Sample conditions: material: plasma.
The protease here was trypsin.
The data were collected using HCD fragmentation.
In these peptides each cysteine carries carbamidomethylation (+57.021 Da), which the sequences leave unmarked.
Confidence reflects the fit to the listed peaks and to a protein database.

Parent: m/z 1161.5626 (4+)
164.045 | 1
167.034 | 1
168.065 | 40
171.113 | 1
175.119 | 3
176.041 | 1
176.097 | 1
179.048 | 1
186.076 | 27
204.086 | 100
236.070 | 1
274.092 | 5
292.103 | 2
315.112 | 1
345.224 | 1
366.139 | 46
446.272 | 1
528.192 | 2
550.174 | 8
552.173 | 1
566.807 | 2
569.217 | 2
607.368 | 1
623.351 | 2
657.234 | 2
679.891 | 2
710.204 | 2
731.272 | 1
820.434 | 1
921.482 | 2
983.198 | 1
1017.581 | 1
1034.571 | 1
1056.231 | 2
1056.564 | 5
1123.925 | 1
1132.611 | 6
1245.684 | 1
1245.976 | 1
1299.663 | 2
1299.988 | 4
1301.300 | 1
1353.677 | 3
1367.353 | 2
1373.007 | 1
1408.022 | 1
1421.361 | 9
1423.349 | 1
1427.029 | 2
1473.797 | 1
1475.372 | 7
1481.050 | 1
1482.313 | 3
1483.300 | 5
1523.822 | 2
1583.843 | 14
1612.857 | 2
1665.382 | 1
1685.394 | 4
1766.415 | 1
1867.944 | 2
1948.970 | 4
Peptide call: LSLHRPALEDLLLGSEANLTCTLTGLR with an N-glycan of about 1679 Da, composition not settled, taking the precursor as the M+1 isotope peak (prob. 90%)
Neutral mass: 4642.221 Da
Ion assignments:
- HexNAc, 204.086
- HexHexNAc, 366.139
- HexNAc-2H2O, 168.065
- HexNAc-H2O, 186.076
- Y1++, 1583.843
- b10, 1132.611
- Y1+++ 13C, 1056.564
- NeuAc-H2O, 274.092
- Y2++, 1685.394
- y1, 175.119
- Y0++, 1482.313
- Y1+++, 1056.231
- Hex2HexNAc, 528.192
- HexHexNAcNeuAc, 657.234
- y8, 921.482
- b10++, 566.807
- b11++, 623.351
- b12++, 679.891
- NeuAc, 292.103
- b5, 607.368
- y3, 345.224
- y7, 820.434
- LG internal, 171.113
- Y3++, 1766.415
- y4, 446.272
- b11, 1245.684
- Y2+++, 1123.925
- b9, 1017.581
- y9, 1034.571